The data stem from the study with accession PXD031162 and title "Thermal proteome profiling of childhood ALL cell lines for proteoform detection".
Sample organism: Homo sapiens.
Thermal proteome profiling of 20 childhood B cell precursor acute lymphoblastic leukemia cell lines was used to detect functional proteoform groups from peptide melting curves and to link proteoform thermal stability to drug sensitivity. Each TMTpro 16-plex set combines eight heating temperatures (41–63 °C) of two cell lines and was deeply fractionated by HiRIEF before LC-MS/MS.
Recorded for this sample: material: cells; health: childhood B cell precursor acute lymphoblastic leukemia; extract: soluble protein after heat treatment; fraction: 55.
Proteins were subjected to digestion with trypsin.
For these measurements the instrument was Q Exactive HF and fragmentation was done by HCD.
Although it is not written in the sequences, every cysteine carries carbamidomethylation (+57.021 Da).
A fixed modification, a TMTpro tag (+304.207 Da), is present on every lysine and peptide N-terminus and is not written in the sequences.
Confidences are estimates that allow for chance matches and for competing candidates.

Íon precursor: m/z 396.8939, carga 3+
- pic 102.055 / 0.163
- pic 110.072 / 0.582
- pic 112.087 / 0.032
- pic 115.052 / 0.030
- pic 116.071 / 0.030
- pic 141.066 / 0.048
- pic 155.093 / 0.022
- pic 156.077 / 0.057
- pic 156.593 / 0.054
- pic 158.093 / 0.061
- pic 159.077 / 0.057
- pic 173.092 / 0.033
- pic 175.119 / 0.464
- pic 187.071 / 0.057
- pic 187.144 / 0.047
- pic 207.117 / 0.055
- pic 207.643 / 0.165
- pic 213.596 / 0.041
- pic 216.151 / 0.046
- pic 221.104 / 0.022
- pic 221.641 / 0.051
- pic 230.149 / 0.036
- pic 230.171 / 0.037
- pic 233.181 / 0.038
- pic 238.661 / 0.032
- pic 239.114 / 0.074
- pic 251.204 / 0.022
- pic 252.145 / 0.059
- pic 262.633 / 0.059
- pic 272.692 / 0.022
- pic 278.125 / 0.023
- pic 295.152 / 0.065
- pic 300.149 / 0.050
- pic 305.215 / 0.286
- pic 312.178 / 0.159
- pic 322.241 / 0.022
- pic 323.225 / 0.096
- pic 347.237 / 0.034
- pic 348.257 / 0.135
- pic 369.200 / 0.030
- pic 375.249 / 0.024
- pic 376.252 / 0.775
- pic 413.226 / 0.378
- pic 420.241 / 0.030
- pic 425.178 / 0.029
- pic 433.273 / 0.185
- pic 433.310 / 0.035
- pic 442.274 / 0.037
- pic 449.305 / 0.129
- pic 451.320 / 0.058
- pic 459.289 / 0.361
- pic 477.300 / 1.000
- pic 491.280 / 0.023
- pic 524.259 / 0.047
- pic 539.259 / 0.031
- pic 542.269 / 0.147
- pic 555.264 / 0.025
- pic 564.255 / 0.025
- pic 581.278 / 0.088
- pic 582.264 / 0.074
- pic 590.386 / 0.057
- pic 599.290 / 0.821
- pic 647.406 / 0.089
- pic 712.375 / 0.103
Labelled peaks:
  175.119 y1+
  312.178 y2+
  156.593 y2++
  413.226 y3+
  207.117 y3++
  542.269 y4+
  599.290 y5+
  300.149 y5++
  712.375 y6+
  376.252 b1+
  477.300 b2+
  590.386 b3+
  647.406 b4+
  158.093 y1-NH3+
  295.152 y2-NH3+
  524.259 y4-H2O+
  262.633 y4-H2O++
  581.278 y5-H2O+
  582.264 y5-NH3+
  459.289 b2-H2O+
  348.257 a1+
  449.305 a2+
  159.077 internal GE-CO
  187.071 internal GE
  221.104 internal TH-H2O
  239.114 internal TH
  425.178 internal GETH
  102.055 E immonium
  110.072 H immonium
  112.087 R-NH3 immonium
  305.215 cleaved tag
Putative IDs:
- ATLGETHR, probability 99%
Formula: C44[13C]7H86N14[15N]2O16
Intensity explained: 81%
Bond coverage: 7 of 7
Taxon: Homo sapiens
Neutral mass: 1187.660 Da
Residues whose order the peaks leave open: none